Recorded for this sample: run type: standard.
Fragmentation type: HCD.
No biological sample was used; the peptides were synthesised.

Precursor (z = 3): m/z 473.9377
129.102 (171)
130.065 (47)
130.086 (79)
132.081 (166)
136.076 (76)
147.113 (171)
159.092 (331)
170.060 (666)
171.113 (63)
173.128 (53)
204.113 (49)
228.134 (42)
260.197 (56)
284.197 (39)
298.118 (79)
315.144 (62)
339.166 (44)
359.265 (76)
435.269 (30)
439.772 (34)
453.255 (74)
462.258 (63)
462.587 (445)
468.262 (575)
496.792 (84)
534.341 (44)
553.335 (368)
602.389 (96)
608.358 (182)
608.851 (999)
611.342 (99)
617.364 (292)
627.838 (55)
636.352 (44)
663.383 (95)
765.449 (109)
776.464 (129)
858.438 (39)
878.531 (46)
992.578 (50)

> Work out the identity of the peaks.
129.102 [y1-H2O], 130.086 [y1-NH3], 136.076 [immonium Y], 147.113 [y1], 159.092 [immonium W], 228.134 [internal LN], 260.197 [y2], 298.118 [b2-NH3], 315.144 [b2], 359.265 [y3], 439.772 [y7^2], 468.262 [parent-NH3^3], 496.792 [y8^2], 553.335 [y9^2], 602.389 [y5], 608.358 [y10-H2O^2], 608.851 [y10-NH3^2], 617.364 [y10^2], 765.449 [y6], 878.531 [y7], 992.578 [y8]

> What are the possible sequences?
- WQLNLYKDVLK: 0.99

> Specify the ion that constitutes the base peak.
m/z 608.851 represents y10-NH3^2, namely the last 10 residues (QLNLYKDVLK), charge 2+ after loss of ammonia.

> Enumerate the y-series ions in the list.
y1, y2, y3, y5, y6, y7, y8, y9 and y10.

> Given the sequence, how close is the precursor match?
Error -0.6 ppm vs. calculated m/z 473.9380.

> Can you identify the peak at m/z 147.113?
The ion y1 accounts for m/z 147.113: the last residue (K), charge 1+.